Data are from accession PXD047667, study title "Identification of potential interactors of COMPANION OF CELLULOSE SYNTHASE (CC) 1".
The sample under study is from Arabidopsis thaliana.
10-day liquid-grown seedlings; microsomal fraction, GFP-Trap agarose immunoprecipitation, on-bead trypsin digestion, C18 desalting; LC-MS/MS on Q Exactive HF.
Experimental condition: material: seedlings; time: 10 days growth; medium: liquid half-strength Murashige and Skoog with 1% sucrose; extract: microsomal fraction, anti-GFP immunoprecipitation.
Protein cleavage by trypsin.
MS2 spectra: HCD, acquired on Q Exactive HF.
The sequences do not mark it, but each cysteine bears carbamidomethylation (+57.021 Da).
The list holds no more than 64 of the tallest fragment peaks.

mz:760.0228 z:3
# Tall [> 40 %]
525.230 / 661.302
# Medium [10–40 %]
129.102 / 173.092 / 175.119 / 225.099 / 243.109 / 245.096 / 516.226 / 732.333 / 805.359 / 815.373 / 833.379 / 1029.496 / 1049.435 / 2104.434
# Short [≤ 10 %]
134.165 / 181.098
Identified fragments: y2 243.109 | y6 661.302 | y8 805.359 | y10 1049.435 | y10^2+ 525.230 | b2 173.092 | b7 732.333 | b8 833.379 | b10 1029.496 | y2-H2O 225.099 | y10-H2O^2+ 516.226 | b8-H2O 815.373 | int. PM[Oxidation] 245.096
Suggested sequence: TATSFHSTPVLSPM[Oxidation]GSPPHSHS [90%]
Modified residues: oxidation on M14; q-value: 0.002; Neutral mass: 2277.047 Da; Specificity: one end was not made by the enzyme